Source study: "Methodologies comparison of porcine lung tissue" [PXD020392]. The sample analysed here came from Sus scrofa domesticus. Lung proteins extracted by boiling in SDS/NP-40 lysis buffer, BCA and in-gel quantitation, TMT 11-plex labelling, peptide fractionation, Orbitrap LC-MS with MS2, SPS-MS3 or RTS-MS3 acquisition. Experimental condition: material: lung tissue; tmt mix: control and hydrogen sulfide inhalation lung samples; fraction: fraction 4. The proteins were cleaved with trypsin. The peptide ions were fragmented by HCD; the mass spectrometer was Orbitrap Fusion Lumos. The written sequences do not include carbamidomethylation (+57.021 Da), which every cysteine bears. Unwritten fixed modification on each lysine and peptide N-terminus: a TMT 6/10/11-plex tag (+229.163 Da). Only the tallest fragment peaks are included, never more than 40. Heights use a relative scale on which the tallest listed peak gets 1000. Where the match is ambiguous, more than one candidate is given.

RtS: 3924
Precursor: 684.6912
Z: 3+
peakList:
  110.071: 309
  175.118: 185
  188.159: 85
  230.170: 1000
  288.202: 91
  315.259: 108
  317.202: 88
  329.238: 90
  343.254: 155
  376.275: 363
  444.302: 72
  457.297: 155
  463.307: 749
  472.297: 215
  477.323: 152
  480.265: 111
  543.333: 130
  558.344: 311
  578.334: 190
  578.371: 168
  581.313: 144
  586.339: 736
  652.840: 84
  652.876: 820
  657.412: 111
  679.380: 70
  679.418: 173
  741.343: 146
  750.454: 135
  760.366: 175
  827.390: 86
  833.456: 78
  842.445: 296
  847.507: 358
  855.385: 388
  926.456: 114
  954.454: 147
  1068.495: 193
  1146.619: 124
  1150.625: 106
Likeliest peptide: SYTCNVNHPATTTK
How sure: 99%
Close rivals: none in contention
Formula: C82[13C]8H144N22[15N]2O28S | Error: +0.3 ppm | Intensity explained: 44% | Bonds covered: 13 of 13 | Precursor neutral mass: 2051.052 Da | Order not shown by the fragments: none
Fragment assignments:
230.17	tag ion
855.39	b5
376.28	y1
847.51	y6
110.07	imm. H
1068.50	b7
679.42	y4
578.37	y3
477.32	y2
954.45	b6
741.34	b4
581.31	b3
750.45	y5
926.46	a6
480.27	b2
317.20	b1
827.39	a5